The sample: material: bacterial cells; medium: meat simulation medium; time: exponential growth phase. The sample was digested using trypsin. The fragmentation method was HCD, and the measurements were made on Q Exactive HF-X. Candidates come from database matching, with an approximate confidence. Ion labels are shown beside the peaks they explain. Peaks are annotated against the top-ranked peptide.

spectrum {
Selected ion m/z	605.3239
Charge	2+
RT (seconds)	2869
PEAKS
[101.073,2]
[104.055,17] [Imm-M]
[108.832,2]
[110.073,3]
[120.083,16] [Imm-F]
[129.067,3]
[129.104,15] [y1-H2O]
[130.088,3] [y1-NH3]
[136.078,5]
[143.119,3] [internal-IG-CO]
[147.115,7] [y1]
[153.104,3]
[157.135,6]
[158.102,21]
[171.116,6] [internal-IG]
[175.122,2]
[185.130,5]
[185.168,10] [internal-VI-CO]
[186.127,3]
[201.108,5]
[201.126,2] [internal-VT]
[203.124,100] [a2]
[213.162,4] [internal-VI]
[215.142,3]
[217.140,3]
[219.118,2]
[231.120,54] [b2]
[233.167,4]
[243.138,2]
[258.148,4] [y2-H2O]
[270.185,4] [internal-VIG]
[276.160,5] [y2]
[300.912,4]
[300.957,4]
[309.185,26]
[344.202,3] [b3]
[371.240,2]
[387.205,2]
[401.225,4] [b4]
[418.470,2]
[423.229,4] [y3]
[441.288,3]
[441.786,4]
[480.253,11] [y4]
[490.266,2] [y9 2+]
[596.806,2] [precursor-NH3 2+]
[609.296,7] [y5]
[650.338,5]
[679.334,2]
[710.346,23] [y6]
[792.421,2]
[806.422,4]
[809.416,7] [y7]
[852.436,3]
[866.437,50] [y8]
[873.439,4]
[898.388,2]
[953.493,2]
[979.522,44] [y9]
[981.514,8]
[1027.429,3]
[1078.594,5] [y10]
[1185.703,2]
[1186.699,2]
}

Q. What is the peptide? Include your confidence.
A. MVIGVTEGFEK, high, 99%

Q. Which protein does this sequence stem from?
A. Large ribosomal subunit protein uL6 (rplF, A0A2R7ZUG4, Carnobacterium divergens), residues 75 to 85; it is shared, with other genes numbering 1.

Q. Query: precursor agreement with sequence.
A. The error is +18.3 ppm, given a calculated m/z of 605.3128.